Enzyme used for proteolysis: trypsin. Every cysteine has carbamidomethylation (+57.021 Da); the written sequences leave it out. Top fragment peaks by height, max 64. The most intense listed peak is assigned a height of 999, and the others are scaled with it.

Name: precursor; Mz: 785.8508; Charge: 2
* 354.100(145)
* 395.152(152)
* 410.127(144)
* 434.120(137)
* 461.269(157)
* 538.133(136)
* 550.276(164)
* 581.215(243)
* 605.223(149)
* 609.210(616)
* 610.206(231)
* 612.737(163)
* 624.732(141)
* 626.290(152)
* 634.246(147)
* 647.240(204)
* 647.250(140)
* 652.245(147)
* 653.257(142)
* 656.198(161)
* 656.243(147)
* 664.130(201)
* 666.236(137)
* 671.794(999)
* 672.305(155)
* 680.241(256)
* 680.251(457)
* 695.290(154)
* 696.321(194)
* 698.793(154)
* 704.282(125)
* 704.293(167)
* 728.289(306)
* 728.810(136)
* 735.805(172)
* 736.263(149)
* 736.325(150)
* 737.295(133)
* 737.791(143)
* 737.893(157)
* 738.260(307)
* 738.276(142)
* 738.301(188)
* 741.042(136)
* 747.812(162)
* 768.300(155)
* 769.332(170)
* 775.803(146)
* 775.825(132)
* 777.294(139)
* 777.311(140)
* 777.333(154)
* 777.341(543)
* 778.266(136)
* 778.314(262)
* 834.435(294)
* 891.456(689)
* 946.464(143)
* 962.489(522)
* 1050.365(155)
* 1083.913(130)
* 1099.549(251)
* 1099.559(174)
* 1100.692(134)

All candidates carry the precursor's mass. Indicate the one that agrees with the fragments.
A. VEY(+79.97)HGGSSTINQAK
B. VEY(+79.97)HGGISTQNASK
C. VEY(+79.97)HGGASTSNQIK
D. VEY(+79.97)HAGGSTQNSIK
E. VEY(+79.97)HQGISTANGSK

D = VEY(+79.97)HAGGSTQNSIK.

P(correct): 0.99
Annotation: y4 at 461.269; y8 at 834.435; y9 at 891.456; y10 at 962.489; y11 at 1099.549; y11²⁺ at 550.276; y12²⁺ at 671.794; y13²⁺ at 736.325; b4 at 609.210; b5 at 680.241; b11²⁺ at 612.737; b12²⁺ at 656.243; b12-H2O²⁺ at 647.250; b13-NH3²⁺ at 704.282; a4 at 581.215; a5 at 652.245; p-NH3²⁺ at 777.333